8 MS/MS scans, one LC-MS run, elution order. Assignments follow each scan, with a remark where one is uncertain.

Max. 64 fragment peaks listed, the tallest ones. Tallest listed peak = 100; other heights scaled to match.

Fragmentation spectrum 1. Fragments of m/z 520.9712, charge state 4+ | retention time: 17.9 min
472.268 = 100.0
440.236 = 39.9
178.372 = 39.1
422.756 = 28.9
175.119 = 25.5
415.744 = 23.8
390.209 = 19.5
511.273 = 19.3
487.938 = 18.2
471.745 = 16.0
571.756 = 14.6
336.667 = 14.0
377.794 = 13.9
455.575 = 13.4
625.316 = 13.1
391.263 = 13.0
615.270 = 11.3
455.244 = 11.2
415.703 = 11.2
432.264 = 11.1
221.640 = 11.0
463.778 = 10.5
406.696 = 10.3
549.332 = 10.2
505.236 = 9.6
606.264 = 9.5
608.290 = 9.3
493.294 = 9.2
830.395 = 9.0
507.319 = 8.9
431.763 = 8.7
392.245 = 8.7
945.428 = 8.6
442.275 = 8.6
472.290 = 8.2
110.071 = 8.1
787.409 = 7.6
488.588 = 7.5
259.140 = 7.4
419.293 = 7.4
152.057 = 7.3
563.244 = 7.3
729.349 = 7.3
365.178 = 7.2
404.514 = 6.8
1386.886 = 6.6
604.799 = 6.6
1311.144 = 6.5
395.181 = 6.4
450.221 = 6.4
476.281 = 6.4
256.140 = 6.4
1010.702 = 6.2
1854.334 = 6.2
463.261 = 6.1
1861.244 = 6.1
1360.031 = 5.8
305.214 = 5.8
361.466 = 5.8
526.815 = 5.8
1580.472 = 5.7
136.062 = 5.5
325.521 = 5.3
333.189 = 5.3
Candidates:
  [TMTpro]-HDDGTQS[Phospho]DSENAGAHR | fairly confident
  [TMTpro]-HDDGTQSDS[Phospho]ENAGAHR | doubtful
The site of the modification is ambiguous.
Share of listed intensity explained: 30%; Bond coverage: 8 of 15
Peak identities (first sequence): 110.071 Imm-H; 175.119 y1; 221.640 b1(2+); 256.140 y5(2+); 305.214 intact tag; 336.667 b3(2+); 365.178 b4(2+); 406.696 b5-H2O(2+); 415.703 b5(2+); 440.236 y4; 442.275 b1; 511.273 y5; 571.756 b8-H3PO4(2+); 608.290 y6-NH3; 615.270 b9-H3PO4(2+); 625.316 y6; 729.349 b4; 830.395 b5

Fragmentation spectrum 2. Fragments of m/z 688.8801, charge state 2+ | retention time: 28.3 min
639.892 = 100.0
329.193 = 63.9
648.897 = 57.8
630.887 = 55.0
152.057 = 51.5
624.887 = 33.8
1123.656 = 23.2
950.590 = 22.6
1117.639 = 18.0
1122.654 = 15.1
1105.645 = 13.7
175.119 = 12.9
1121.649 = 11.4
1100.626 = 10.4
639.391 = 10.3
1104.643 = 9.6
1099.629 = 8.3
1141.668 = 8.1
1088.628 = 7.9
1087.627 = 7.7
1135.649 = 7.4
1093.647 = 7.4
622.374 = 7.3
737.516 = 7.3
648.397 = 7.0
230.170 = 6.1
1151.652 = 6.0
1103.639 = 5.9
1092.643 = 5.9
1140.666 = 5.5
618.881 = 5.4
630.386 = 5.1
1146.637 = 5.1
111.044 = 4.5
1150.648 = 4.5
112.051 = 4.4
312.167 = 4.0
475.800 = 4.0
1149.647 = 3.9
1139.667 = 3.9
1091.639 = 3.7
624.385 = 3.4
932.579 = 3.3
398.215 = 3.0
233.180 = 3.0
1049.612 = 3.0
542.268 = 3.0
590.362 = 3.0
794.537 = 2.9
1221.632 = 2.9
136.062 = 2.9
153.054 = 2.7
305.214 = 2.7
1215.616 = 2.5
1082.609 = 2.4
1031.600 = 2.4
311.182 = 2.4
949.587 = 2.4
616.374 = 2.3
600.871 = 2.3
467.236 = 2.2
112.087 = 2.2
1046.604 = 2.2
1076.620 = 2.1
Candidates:
  [TMTpro]-K[TMTpro]GSS[Phospho]PGR | fairly confident
Share of listed intensity explained: 32%; Bond coverage: 4 of 6
Peak identities: 112.087 Imm-R-NH3; 175.119 y1; 305.214 intact tag; 311.182 y3-H2O; 312.167 y3-NH3; 329.193 y3; 398.215 y4-H3PO4; 475.800 b4-H3PO4(2+); 542.268 y6-H3PO4; 639.892 prec-H3PO4(2+); 737.516 b1; 794.537 b2; 950.590 b4-H3PO4

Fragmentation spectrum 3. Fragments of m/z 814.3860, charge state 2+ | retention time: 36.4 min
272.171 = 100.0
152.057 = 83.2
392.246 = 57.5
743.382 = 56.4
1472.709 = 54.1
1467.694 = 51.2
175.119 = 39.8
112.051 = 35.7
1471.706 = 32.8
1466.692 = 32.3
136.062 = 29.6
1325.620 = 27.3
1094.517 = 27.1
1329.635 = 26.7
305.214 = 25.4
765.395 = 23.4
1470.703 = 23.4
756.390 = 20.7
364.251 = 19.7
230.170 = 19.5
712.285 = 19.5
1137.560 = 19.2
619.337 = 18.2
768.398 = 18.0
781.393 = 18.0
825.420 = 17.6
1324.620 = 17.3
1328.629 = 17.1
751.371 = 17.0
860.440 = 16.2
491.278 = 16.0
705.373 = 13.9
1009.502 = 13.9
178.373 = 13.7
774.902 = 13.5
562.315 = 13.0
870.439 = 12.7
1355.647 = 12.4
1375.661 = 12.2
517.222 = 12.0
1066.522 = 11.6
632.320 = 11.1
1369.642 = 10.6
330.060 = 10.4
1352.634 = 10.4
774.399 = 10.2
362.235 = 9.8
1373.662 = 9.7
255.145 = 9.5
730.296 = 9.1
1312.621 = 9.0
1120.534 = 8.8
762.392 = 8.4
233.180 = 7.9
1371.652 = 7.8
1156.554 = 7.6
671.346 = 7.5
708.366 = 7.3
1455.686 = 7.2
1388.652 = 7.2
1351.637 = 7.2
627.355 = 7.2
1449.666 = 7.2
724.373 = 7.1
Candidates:
  [TMTpro]-SPSEGPGATTS[Phospho]PR | fairly confident
  [TMTpro]-SPSEGPGAT[Phospho]TSPR | doubtful
  [TMTpro]-SPSEGPGATT[Phospho]SPR | doubtful
The site of the modification is ambiguous.
Share of listed intensity explained: 26%; Bond coverage: 5 of 12
Peak identities (first sequence): 175.119 y1; 255.145 y2-NH3; 272.171 y2; 305.214 intact tag; 364.251 a1; 392.246 b1; 671.346 y7-H3PO4; 705.373 b4; 762.392 b5; 765.395 prec-H3PO4(2+); 768.398 y8-H3PO4; 825.420 y9-H3PO4

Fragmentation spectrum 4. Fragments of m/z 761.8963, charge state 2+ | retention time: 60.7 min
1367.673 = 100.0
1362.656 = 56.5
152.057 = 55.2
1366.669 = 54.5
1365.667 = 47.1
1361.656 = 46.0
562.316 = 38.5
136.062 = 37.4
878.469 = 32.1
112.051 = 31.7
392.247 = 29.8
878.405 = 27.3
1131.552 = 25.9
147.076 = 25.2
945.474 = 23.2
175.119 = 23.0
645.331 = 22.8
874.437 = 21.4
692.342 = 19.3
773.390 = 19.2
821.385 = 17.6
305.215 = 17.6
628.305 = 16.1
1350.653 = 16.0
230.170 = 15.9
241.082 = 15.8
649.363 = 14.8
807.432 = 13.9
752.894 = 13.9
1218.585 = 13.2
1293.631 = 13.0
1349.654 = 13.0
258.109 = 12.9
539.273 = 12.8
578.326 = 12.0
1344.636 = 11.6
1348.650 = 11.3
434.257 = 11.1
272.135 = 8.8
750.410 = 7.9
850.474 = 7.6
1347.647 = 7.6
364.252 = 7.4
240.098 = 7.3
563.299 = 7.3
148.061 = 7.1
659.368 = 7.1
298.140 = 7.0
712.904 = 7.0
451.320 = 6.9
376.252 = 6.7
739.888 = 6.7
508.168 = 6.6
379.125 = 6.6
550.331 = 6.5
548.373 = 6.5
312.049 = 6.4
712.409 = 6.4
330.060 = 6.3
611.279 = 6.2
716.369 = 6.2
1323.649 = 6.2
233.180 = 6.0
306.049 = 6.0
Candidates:
  [TMTpro]-SWATGAPSTANR | confident
Share of listed intensity explained: 28%; Bond coverage: 7 of 11
Peak identities: 175.119 y1; 272.135 y2-NH3; 305.215 intact tag; 364.252 a1; 392.247 b1; 550.331 a2; 578.326 b2; 628.305 y6-NH3; 645.331 y6; 649.363 b3; 716.369 y7; 750.410 b4; 752.894 prec-H2O(2+); 773.390 y8; 807.432 b5; 850.474 a6; 874.437 y9; 878.469 b6; 945.474 y10; 1131.552 y11

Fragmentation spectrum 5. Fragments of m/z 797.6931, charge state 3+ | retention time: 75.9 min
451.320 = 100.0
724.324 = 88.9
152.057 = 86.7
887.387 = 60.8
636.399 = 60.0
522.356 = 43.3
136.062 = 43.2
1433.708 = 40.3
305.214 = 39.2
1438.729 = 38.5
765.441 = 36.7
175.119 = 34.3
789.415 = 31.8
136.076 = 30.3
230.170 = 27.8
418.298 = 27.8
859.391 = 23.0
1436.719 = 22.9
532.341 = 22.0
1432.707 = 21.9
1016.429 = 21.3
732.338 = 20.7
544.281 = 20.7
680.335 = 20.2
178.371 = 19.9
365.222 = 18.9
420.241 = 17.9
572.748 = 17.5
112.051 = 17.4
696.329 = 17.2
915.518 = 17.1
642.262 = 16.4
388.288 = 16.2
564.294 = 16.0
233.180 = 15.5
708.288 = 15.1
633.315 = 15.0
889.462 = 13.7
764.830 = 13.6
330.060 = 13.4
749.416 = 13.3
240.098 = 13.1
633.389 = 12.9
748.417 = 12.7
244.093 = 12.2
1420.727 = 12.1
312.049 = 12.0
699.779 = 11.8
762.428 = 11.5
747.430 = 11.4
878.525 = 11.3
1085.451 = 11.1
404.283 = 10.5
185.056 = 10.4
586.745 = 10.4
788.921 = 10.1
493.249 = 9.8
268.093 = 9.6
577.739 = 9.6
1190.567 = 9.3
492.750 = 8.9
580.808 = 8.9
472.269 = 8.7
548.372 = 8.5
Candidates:
  [TMTpro]-DSGC[Carbamidomethyl]YES[Phospho]SENLENAK[TMTpro] | leaning
  [TMTpro]-DSGC[Carbamidomethyl]YESS[Phospho]ENLENAK[TMTpro] | doubtful
The site of the modification is ambiguous.
Peak identities (first sequence): 136.076 Imm-Y; 305.214 intact tag; 420.241 b1; 451.320 y1; 522.356 y2; 564.294 b3; 636.399 y3; 696.329 a4; 724.324 b4; 747.430 y4-H2O; 748.417 y4-NH3; 765.441 y4; 859.391 a5; 878.525 y5; 887.387 b5; 1016.429 b6; 1085.451 b7-H3PO4

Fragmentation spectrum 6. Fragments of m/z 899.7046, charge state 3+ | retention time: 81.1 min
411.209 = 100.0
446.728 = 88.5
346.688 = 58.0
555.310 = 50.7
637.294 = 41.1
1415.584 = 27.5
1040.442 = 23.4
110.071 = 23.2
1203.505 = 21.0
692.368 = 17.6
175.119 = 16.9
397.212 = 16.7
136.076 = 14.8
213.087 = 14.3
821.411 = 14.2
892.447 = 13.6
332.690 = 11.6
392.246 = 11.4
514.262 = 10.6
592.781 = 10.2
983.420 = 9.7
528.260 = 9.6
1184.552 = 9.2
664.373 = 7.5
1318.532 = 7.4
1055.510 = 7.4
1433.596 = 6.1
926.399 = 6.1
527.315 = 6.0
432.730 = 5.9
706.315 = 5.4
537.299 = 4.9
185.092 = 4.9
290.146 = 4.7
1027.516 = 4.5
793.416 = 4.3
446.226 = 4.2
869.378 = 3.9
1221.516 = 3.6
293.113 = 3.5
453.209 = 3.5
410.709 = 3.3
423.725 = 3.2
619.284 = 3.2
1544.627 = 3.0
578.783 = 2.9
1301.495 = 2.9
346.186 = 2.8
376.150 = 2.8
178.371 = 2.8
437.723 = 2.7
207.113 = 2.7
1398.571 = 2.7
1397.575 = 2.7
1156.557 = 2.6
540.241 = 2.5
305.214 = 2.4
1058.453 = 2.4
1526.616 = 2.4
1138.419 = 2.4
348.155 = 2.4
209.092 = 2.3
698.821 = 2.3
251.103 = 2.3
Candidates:
  [TMTpro]-SYHEAYEPDYGGGYS[Phospho]PSYDR | confident
Share of listed intensity explained: 88%; Bond coverage: 14 of 19
Peak identities: 110.071 Imm-H; 136.076 Imm-Y; 175.119 y1; 185.092 int. PS; 213.087 int. PD; 251.103 int. SY; 290.146 y2; 293.113 int. YE; 305.214 intact tag; 346.688 b3(2+); 348.155 int. PSY; 376.150 int. PDY; 392.246 b1; 411.209 b4(2+); 437.723 b5-H2O(2+); 446.728 b5(2+); 453.209 y3; 527.315 a2; 528.260 b6(2+); 537.299 b2-H2O; 540.241 y4; 555.310 b2; 592.781 b7(2+); 619.284 y5-H2O; 637.294 y5; 664.373 a3; 692.368 b3; 698.821 b9(2+); 706.315 y6-H3PO4; 793.416 a4; 821.411 b4; 869.378 y7-H3PO4; 892.447 b5; 926.399 y8-H3PO4; 983.420 y9-H3PO4; 1027.516 a6; 1040.442 y10-H3PO4; 1055.510 b6; 1138.419 y10; 1156.557 a7; 1184.552 b7; 1203.505 y11-H3PO4; 1318.532 y12-H3PO4; 1415.584 y13-H3PO4; 1544.627 y14-H3PO4

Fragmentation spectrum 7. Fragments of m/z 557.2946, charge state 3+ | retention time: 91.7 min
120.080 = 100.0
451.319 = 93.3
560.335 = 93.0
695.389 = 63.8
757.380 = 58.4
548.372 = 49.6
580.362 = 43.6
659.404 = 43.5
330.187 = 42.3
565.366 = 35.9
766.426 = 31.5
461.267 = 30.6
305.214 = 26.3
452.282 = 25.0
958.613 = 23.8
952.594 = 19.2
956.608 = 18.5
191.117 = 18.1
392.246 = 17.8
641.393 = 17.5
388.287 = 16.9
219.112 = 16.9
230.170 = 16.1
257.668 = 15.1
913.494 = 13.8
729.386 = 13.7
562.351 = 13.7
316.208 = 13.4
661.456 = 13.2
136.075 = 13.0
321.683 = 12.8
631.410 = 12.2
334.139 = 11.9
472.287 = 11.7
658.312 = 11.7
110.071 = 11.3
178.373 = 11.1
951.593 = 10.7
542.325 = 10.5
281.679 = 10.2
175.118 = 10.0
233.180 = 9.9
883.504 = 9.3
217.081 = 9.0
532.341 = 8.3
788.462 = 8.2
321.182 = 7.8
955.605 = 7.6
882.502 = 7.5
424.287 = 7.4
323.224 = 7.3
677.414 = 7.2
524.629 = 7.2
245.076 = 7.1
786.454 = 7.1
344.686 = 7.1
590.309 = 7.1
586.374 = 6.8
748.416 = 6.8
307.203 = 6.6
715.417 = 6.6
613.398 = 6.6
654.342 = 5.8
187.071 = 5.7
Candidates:
  [TMTpro]-SS[Phospho]VVFADEK[TMTpro] | confident
Share of listed intensity explained: 57%; Bond coverage: 7 of 8
Peak identities: 120.080 Imm-F; 187.071 int. AD; 191.117 int. FA-CO; 217.081 int. DE-CO; 219.112 int. FA; 245.076 int. DE; 281.679 y2-H2O(2+); 305.214 intact tag; 334.139 int. FAD; 392.246 b1; 451.319 y1; 461.267 b2-H3PO4; 560.335 b3-H3PO4; 562.351 y2-H2O; 580.362 y2; 658.312 b3; 659.404 b4-H3PO4; 695.389 y3; 729.386 a4; 748.416 y4-H2O; 757.380 b4; 766.426 y4; 913.494 y5

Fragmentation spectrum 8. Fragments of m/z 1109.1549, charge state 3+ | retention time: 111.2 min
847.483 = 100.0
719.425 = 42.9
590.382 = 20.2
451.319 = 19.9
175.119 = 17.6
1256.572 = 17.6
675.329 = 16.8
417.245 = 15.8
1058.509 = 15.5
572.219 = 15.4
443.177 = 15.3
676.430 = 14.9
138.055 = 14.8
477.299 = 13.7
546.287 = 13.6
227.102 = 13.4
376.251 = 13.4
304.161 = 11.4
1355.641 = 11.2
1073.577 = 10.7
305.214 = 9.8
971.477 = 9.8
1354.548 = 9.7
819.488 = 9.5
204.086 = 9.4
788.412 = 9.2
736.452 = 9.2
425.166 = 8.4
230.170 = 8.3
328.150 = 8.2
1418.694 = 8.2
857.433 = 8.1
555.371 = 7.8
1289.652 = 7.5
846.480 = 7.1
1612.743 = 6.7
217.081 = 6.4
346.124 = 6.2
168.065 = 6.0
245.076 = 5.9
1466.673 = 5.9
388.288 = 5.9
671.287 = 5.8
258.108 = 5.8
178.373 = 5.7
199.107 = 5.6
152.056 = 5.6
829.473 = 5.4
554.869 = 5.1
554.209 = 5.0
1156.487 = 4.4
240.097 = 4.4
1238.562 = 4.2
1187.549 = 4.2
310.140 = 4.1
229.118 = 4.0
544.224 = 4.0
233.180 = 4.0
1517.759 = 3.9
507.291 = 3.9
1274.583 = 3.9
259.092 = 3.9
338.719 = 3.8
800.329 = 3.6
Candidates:
  [TMTpro]-ATLEQPETDEVEQVS[Phospho]ESNS[Phospho]IEELER | confident
Share of listed intensity explained: 71%; Bond coverage: 16 of 24
Peak identities: 175.119 y1; 199.107 int. PE-CO; 217.081 int. TD; 227.102 int. PE; 229.118 int. EV; 240.097 int. EQ-H2O; 245.076 int. DE; 258.108 int. EQ; 259.092 int. EE; 304.161 y2; 305.214 intact tag; 310.140 int. PET-H2O; 328.150 int. PET; 346.124 int. ETD; 376.251 b1; 417.245 y3; 443.177 int. PETD; 477.299 b2; 546.287 y4; 572.219 int. PETDE; 590.382 b3; 671.287 int. PETDEV; 675.329 y5; 719.425 b4; 788.412 y6; 819.488 a5; 829.473 b5-H2O; 847.483 b5; 857.433 y7-H3PO4; 971.477 y8-H3PO4; 1058.509 y9-H3PO4; 1073.577 b7; 1156.487 y9; 1187.549 y10-H3PO4; 1289.652 b9; 1354.548 y11-H3PO4; 1418.694 b10; 1517.759 b11

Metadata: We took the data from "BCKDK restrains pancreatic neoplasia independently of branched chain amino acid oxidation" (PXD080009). In terms of species, the sample is from Mus musculus. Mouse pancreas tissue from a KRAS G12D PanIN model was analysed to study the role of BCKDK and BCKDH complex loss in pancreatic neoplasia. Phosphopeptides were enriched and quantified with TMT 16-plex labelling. Sample details: material: pancreas tissue; extract: phosphopeptide enrichment (Fe-NTA). Digestion protease: trypsin. Peptides were fragmented with HCD and the spectra were recorded on Orbitrap Fusion Lumos.